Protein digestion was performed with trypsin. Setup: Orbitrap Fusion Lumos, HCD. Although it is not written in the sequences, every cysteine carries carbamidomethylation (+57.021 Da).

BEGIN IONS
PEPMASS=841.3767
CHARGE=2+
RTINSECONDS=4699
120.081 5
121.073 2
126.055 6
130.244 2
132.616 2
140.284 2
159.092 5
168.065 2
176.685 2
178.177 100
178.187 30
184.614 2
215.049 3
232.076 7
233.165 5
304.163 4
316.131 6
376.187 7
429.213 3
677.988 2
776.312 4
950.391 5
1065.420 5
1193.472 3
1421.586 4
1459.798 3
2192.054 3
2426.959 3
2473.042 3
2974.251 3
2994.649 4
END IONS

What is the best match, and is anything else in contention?
IFDLQDWSQ(deam)EDER
Probability correct: 0.90
Could also be: none

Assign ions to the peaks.
120.081: imm. F | 159.092: imm. W | 233.165: a2 | 304.163: y2 | 376.187: b3 | 776.312: y12-NH3++ | 950.391: y7 | 1065.420: y8 | 1193.472: y9 | 1421.586: y11